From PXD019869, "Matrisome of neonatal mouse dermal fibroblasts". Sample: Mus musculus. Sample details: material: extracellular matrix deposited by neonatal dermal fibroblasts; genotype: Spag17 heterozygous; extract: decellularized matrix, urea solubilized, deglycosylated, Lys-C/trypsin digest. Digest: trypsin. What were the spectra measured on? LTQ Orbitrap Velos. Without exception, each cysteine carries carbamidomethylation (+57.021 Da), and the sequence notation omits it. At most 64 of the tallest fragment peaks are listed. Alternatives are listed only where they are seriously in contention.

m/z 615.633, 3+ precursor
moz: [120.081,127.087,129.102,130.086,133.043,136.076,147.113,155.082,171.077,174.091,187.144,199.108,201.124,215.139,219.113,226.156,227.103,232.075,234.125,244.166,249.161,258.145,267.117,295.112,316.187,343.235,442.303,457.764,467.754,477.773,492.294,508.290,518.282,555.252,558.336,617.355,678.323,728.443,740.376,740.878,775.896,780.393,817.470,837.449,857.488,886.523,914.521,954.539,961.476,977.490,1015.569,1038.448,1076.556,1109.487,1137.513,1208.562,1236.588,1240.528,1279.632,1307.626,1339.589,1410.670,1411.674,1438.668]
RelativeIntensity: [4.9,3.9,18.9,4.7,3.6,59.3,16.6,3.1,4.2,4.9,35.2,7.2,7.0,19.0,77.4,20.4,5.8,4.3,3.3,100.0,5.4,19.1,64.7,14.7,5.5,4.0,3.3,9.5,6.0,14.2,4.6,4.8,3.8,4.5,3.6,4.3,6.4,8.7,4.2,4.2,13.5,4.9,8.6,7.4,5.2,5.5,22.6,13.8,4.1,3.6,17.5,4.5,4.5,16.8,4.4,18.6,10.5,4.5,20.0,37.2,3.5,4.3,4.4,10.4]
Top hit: YMACCLLYRGDVVPK (prob. 90%)
Modifications: only the fixed ones; Formula: C81H129N21O22S3; Monoisotopic mass: 1843.8783 Da; Explained intensity: 39%; Bond coverage: 6 of 14; Order not shown by the fragments: Y1-M2, C4-D11
Annotation: y2+ (244.166), a2+ (267.117), imm Y (136.076), y2-H2O+ (226.156), y1-H2O+ (129.102), y1+ (147.113), b2+ (295.112), y13++ (775.896), y1-NH3+ (130.086), y12++ M+1 (740.878), y12++ (740.376), y3+ (343.235), imm C(cam) (133.043), y4+ (442.303)